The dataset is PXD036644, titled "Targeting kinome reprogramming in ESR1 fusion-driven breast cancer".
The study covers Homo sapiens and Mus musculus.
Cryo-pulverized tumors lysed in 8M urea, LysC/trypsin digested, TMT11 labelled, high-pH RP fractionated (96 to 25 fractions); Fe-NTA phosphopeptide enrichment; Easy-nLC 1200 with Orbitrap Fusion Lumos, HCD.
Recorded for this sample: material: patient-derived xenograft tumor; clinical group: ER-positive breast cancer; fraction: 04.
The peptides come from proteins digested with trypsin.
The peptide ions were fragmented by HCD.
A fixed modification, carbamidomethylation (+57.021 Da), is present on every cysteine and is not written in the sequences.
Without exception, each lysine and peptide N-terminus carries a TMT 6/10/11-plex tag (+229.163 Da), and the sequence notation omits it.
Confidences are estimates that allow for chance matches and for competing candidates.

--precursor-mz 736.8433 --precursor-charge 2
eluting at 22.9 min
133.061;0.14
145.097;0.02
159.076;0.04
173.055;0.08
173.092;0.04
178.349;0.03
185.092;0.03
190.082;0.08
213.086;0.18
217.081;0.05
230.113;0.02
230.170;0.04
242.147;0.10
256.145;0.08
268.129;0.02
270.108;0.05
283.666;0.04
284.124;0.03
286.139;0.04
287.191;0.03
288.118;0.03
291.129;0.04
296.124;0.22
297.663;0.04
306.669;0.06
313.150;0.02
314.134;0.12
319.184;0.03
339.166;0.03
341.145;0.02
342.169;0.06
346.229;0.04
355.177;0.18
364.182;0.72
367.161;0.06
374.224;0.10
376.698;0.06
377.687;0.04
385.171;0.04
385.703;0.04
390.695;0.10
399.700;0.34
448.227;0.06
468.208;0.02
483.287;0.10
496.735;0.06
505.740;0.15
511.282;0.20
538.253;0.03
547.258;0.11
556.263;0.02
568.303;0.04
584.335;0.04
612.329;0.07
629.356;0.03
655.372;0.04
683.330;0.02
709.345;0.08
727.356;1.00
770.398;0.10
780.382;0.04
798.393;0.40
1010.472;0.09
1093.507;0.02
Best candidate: GSHTDAPDTATGN [99%]
Modifications: only the fixed ones
Elemental formula: C56[13C]4H94N17[15N]O25
Monoisotopic mass: 1471.6742 Da
Precursor mass error: -1.5 ppm
Explained intensity: 71%
Protein: Rabankyrin-5 (ANKFY1, Q9P2R3)
Species: Homo sapiens
Measured neutral mass: 1471.672 Da
Cleavage: one end was not made by the enzyme
Assigned peaks: 133.061 y1+ | 145.097 int TA-CO | 159.076 int TG | 173.055 y2-NH3+ | 173.092 int TA | 185.092 int PD-CO | 190.082 y2+ | 213.086 int PD | 217.081 int TD | 230.113 int ATG | 230.170 whole tag | 270.108 int TDA-H2O | 284.124 int DAP | 287.191 b1+ | 288.118 int TDA | 291.129 y3+ | 296.124 int PDT-H2O | 314.134 int PDT | 346.229 a2+ | 374.224 b2+ | 385.171 int TDAP | 390.695 b6-H2O++ | 399.700 b6++ | 448.227 b7++ | 483.287 a3+ | 496.735 b8-H2O++ | 505.740 b8++ | 511.282 b3+ | 547.258 b9-H2O++ | 556.263 b9++ | 584.335 a4+ | 612.329 b4+ | 709.345 b5-H2O+ | 727.356 b5+ | 770.398 a6+ | 780.382 b6-H2O+ | 798.393 b6+ | 1010.472 b8+ | 1093.507 b9-H2O+